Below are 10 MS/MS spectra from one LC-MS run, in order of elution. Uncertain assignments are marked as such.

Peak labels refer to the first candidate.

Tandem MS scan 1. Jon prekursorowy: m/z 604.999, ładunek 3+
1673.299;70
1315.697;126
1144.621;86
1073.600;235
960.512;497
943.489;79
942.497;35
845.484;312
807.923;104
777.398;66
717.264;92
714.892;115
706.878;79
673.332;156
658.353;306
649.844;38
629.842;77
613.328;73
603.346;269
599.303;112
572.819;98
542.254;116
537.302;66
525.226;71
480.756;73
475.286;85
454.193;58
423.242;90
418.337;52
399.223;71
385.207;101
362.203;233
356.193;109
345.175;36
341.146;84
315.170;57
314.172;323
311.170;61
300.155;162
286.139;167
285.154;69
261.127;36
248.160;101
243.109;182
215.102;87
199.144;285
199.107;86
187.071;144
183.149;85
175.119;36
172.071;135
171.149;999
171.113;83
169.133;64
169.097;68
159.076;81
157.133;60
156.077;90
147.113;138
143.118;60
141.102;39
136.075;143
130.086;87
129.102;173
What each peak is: {"y1": 147.113, "y2": 248.160, "y3": 362.203, "y4": 475.286, "y6": 603.346, "y8": 845.484, "y8^2": 423.242, "y9": 960.512, "y9^2": 480.756, "y10": 1073.600, "y10^2": 537.302, "y11": 1144.621, "y11^2": 572.819, "y12^2": 629.842, "y13": 1315.697, "y13^2": 658.353, "y14^2": 714.892, "y16^2": 807.923, "b2": 199.144, "b3": 314.172, "b4": 385.207, "y1-18": 129.102, "y1-17": 130.086, "y3-17": 345.175, "y9-18": 942.497, "y9-17": 943.489, "y13-17^2": 649.844, "a2": 171.149, "LG-28 internal": 143.118, "DA-28 internal": 159.076, "LG internal": 171.113, "GN internal": 172.071, "DA internal": 187.071, "VD internal": 215.102, "GNA internal": 243.109, "LGN internal": 285.154, "VDA internal": 286.139, "DAL internal": 300.155, "ALGN internal": 356.193, "VDAL internal": 399.223}
Peptide: VVDALGNAIDGK(+57.02)GAINTK
P(correct): 0.75

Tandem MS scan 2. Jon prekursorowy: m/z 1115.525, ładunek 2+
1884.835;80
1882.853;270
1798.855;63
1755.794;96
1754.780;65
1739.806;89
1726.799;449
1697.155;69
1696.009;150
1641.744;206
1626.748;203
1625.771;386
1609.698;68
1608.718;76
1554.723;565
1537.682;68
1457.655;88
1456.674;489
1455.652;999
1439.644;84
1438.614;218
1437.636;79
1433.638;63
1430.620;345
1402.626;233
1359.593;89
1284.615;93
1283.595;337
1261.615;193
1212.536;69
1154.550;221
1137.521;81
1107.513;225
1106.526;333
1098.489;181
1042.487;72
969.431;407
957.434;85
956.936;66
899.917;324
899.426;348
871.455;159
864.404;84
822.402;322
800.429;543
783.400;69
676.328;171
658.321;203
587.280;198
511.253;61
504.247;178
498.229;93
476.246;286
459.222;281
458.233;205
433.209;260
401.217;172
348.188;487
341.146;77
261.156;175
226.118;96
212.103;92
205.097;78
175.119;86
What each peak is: {"y2": 261.156, "y3": 348.188, "y4": 476.246, "y7": 800.429, "y8": 871.455, "y12": 1261.615, "y14": 1455.652, "y15": 1554.723, "y16": 1625.771, "y17": 1726.799, "y18^2": 899.426, "y19^2": 956.936, "b2": 205.097, "b4": 433.209, "b5": 504.247, "b7": 676.328, "b10": 969.431, "b11": 1098.489, "b13": 1212.536, "b14": 1359.593, "b15": 1430.620, "b17": 1641.744, "b18": 1754.780, "b19": 1882.853, "y4-18": 458.233, "y4-17": 459.222, "y7-17": 783.400, "y14-18": 1437.636, "y14-17": 1438.614, "y15-17": 1537.682, "y16-17": 1608.718, "b6-18": 587.280, "b7-18": 658.321, "a15": 1402.626, "parent-18^2": 1106.526, "PN internal": 212.103, "y19^2+i": 957.434, "b18+i": 1755.794}
Peptide: FGLDATAVGDEGGFAPNIQSNK, carrying a sodium ion in place of a proton (+21.982 Da) at an undetermined site
P(correct): 0.90
Species: Drosophila melanogaster

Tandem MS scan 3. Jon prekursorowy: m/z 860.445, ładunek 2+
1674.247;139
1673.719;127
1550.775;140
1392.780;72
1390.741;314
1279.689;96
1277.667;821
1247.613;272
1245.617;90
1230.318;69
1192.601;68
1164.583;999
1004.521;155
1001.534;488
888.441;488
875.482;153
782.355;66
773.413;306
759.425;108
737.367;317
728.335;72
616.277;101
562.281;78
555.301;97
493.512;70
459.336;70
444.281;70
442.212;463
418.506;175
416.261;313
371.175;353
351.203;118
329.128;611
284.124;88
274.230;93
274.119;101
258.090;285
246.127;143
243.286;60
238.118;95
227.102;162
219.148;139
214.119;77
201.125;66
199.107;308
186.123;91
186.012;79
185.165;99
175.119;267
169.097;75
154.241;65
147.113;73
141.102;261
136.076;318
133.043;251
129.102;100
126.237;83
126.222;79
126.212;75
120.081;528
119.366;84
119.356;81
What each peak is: {"y1": 175.119, "y4": 416.261, "y7": 773.413, "y8": 888.441, "y9": 1001.534, "y10": 1164.583, "y11": 1277.667, "y12": 1390.741, "y13": 1550.775, "b2": 169.097, "b3": 329.128, "b4": 442.212, "b5": 555.301, "a2": 141.102, "C(+57.02)I-28 internal": 246.127, "PC(+57.02) internal": 258.090, "C(+57.02)I internal": 274.119, "PC(+57.02)I internal": 371.175, "imm. C(cam)": 133.043, "imm. Y": 136.076}
Peptide: APC(+57.02)IIYIDEIDAIGR at M+1
P(correct): 0.99
Chemical formula: C76H123N19O24S | Species: Drosophila melanogaster

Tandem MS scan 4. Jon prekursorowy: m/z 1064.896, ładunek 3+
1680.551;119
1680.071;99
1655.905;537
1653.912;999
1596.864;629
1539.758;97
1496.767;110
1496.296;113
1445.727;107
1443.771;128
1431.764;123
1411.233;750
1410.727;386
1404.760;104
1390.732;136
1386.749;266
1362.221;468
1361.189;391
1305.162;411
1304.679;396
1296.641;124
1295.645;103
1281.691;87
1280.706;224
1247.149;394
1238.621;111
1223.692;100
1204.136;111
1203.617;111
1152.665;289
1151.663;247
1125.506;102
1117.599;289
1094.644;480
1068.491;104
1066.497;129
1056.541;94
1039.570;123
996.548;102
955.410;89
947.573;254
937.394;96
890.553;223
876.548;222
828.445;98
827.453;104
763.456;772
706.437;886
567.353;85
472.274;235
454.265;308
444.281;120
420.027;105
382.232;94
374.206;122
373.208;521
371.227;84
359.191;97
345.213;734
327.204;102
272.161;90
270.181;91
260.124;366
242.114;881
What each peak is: {"y6": 763.456, "y6^2": 382.232, "y7": 876.548, "y8": 947.573, "y9": 1094.644, "y10": 1151.663, "y11": 1280.706, "y12": 1443.771, "y14": 1653.912, "y14^2": 827.453, "y18^2": 1039.570, "y20^2": 1117.599, "y22^2": 1203.617, "y23^2": 1247.149, "y24^2": 1304.679, "y26^2": 1410.727, "b3": 260.124, "b4": 373.208, "b5": 472.274, "b16": 1539.758, "b26^2": 1361.189, "y23-17^2": 1238.621, "y24-18^2": 1295.645, "b3-18": 242.114, "b5-18": 454.265, "b6-18": 567.353, "a4": 345.213, "a5": 444.281, "GIV internal": 270.181, "TGI internal": 272.161, "TGIV internal": 371.227, "PIY internal": 374.206, "y10+i": 1152.665, "y26^2+i": 1411.233}
Peptide: TTGIVLDSGDGVSHTVPIYEGFALPH(+57.02)AILR
P(correct): 0.65

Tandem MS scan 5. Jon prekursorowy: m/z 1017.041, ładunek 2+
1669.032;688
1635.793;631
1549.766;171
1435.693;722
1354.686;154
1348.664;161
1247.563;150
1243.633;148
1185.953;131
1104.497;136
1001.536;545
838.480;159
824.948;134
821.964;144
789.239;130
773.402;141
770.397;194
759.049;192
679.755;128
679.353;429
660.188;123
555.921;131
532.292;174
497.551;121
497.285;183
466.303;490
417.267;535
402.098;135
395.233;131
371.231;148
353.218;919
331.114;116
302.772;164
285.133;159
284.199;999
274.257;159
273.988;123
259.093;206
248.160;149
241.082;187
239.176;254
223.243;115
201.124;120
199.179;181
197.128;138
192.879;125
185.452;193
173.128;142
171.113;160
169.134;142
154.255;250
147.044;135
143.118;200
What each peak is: {"y2": 248.160, "y3": 395.233, "y4": 532.292, "y5": 679.353, "y11": 1348.664, "y12": 1435.693, "y14": 1635.793, "b2": 171.113, "b3": 284.199, "b5-18": 466.303, "a2": 143.118}
Peptide: GLIISLSTDDPLQFHFTK at M+1
P(correct): 0.99
Chemical formula: C94H146N22O28

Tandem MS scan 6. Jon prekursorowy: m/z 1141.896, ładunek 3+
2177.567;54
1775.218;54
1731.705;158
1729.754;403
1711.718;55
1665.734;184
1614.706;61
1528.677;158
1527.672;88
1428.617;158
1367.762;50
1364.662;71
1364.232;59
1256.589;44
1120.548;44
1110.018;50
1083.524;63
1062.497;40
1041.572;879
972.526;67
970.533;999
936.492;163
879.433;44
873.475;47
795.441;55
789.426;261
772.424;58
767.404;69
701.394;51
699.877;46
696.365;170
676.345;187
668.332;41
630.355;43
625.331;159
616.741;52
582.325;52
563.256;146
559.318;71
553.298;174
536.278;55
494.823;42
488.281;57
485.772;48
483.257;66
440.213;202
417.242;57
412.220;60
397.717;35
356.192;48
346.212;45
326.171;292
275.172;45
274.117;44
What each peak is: {"y3": 275.172, "y4": 346.212, "y5": 417.242, "y6": 488.281, "y7": 559.318, "y8": 630.355, "y9": 701.394, "y10": 772.424, "y11": 873.475, "y12": 970.533, "y12^2": 485.772, "y13": 1041.572, "y16": 1367.762, "b4": 563.256, "b5": 676.345, "b6": 789.426, "b7": 936.492, "b8": 1083.524, "b11": 1428.617, "b12": 1527.672, "b13": 1614.706, "b14": 1729.754, "y28-18^2": 1364.662, "b14-64": 1665.734, "b14-18": 1711.718, "DPL internal": 326.171, "PTAAA internal": 412.220, "PLDN internal": 440.213, "PTAAAA internal": 483.257, "PLDNL internal": 553.298, "b12+i": 1528.677}
Peptide: NRYELLFM(+15.99)DDDVSDPLDNLVAPTAAAAAAAAGK at M+2
P(correct): 0.99
Chemical formula: C148H233N39O52S | Species: Drosophila melanogaster

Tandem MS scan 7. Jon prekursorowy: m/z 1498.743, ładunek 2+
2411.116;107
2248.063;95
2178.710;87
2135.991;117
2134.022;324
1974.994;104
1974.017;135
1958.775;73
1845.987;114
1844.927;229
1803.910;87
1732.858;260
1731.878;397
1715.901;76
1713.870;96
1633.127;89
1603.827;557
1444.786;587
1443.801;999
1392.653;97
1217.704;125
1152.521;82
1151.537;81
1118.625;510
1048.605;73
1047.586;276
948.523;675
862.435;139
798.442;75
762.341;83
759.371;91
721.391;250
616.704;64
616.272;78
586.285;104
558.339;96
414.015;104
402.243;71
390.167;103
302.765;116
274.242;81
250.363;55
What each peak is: {"y3": 402.243, "y5": 558.339, "y6": 721.391, "y9": 948.523, "y10": 1047.586, "y11": 1118.625, "y12": 1217.704, "y14": 1443.801, "y15": 1603.827, "y16": 1731.878, "y18": 1974.017, "y19": 2134.022, "b3": 390.167, "b5": 586.285, "b7": 862.435, "b11": 1392.653, "y16-18": 1713.870, "b7-64": 798.442}
Peptide: LM(+15.99)EPVYLC(+57.02)EIQC(+57.02)PEVAVGGIYGVLNR at M+1
P(correct): 0.99
Chemical formula: C132H211N33O40S3 | Species: Drosophila melanogaster

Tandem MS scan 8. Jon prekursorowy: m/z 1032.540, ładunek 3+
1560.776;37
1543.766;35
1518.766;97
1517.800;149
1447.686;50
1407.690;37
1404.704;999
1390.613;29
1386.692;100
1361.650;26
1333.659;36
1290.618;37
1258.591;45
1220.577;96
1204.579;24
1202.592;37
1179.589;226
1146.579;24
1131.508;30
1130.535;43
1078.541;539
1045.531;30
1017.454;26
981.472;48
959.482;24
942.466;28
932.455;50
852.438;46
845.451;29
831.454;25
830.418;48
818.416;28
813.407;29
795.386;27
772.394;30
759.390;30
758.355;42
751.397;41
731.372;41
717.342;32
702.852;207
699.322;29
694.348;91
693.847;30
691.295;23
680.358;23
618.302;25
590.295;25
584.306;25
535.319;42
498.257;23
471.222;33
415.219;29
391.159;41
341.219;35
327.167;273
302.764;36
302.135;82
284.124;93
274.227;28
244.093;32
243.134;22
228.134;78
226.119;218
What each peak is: no assignments
Peptide: not identified

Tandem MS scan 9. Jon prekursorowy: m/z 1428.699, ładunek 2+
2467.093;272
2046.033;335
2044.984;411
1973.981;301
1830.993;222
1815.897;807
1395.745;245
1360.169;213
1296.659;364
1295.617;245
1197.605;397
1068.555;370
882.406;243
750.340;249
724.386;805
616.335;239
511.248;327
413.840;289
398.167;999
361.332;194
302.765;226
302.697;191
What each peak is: {"y6": 724.386, "y10": 1068.555, "y11": 1197.605, "y12": 1296.659, "y13": 1395.745, "y17": 1815.897, "y19": 1973.981, "y20": 2044.984, "b4": 398.167, "b5": 511.248, "b8": 882.406}
Peptide: DPANINWASAGAEYVVESTGVFTTIDK at M+1
P(correct): 0.90
Chemical formula: C127H191N31O44 | Species: Drosophila melanogaster

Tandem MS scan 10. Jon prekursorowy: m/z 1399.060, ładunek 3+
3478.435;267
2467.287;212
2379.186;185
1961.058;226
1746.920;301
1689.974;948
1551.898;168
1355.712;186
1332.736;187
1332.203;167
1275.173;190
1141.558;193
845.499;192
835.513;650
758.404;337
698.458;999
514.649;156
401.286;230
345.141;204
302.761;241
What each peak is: {"y3": 401.286, "y6": 698.458, "y7": 835.513, "y14": 1689.974, "y14^2": 845.499, "y17": 1961.058, "y23^2": 1275.173, "b3": 345.141}
Peptide: TQDEEVGDGTTSVIVLAGEM(+15.99)LAAAEPFLQQQIHPTVIIR at M+2
P(correct): 0.60

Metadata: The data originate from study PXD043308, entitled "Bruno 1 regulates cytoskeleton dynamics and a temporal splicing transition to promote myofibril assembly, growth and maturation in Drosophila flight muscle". This one is from Drosophila melanogaster. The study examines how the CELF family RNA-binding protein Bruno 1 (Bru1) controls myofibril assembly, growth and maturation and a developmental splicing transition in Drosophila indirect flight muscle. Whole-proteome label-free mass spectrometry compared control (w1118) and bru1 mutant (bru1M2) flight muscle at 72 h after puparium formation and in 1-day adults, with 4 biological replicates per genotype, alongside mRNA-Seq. Conditions of this sample: material: flight muscle. The protein sample was treated with trypsin for digestion. For these measurements the instrument was Q Exactive HF and fragmentation was done by HCD.